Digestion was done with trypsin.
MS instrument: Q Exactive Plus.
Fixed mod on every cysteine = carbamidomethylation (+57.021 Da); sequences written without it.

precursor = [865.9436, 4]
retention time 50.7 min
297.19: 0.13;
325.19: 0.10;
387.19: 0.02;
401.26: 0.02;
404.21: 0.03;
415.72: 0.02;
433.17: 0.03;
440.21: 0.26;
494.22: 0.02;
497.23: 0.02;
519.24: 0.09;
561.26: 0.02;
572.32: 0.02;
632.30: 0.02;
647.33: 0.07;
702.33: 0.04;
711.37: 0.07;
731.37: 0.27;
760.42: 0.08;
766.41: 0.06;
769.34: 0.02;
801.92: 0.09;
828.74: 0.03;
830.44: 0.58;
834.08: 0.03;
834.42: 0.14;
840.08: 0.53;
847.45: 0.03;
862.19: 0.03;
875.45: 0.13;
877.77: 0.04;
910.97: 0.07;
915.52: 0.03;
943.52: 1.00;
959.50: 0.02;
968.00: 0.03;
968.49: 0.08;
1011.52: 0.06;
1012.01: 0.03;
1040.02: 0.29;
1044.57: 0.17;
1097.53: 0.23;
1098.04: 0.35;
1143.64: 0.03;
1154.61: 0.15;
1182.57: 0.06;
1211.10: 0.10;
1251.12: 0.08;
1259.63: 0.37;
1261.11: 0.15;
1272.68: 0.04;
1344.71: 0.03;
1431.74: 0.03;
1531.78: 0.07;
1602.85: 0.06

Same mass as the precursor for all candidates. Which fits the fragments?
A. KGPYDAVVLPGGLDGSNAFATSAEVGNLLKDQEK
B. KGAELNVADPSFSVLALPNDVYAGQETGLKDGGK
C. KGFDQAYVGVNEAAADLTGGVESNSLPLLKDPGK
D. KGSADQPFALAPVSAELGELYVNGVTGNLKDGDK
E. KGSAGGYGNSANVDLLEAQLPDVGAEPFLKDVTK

Answer: A

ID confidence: 99%
Interpreted peaks: 325.19 (internal LPGG), 387.19 (y3-NH3), 404.21 (y3), 415.72 (b8++), 433.17 (internal GPYD), 440.21 (internal PGGLD), 497.23 (internal PGGLDG), 519.24 (y4), 561.26 (b5), 572.32 (y10++), 632.30 (b6), 647.33 (y5), 711.37 (b15-H2O++), 731.37 (b7), 760.42 (y6), 766.41 (y14++), 801.92 (y15++), 830.44 (b8), 840.08 (y25+++), 875.45 (y16++), 877.77 (y26+++), 910.97 (y17++), 915.52 (a9), 943.52 (b9), 968.00 (y18++), 1011.52 (y19++), 1040.02 (y20++), 1044.57 (y9), 1097.53 (y21++), 1098.04 (y21++ 13C), 1143.64 (y10), 1154.61 (b12), 1211.10 (y24++), 1251.12 (y25-NH3++), 1259.63 (y25++), 1272.68 (y11), 1531.78 (y14), 1602.85 (y15)